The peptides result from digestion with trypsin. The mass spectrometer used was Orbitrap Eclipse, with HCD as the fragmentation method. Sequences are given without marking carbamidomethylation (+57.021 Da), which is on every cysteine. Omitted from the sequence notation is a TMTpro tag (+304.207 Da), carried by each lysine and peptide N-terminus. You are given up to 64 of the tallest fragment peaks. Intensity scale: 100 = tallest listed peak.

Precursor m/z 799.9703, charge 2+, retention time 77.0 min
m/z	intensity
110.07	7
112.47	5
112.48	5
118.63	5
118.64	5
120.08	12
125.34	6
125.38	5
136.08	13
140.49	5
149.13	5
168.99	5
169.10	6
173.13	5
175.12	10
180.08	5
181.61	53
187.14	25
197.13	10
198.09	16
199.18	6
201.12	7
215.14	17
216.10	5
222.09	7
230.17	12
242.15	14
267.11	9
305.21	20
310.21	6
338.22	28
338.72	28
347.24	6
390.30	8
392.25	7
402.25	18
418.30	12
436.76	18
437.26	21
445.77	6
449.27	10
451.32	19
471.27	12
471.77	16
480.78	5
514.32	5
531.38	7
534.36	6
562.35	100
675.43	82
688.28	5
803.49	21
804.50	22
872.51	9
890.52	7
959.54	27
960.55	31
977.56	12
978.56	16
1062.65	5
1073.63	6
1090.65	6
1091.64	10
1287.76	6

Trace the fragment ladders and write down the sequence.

Precursor at m/z 799.9703 and 2+, hence neutral mass 1597.926 Da.

b ladder, read from the N-terminal end, beginning with a proton (1.007):
b1 392.25: +391.24 = S with the terminal +304.21
b2 449.27: +57.02 = G
b3 562.35: +113.08 = L/I
b4 675.43: +113.08 = L/I
b5 803.49: +128.06 = Q
b6 890.52: +87.03 = S
b7 977.56: +87.04 = S
b8 1090.65: +113.09 = L/I
How far from the last b ion to MH+ minus water? 490.27 = a gap (residues unknown)

Together the steps give SGLLQSSL[490.27 Da], with each open stretch written as its mass. L is written for L/I.

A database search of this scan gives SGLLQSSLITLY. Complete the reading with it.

ITLY accounts for the 490.27 gap (calc. 490.279).
Its calculated mass is 1597.925 Da, and the precursor gives 1597.926.

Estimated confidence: confident
Ion assignments: imm. Y 136.08, whole tag 305.21, b1 392.25, b2 449.27, a3 534.36, b3 562.35, b4 675.43, b5 803.49, b5 13C 804.50, b6-H2O 872.51, b6 890.52, b7-H2O 959.54, b7-H2O 13C 960.55, b7 977.56, a8 1062.65, b8 1090.65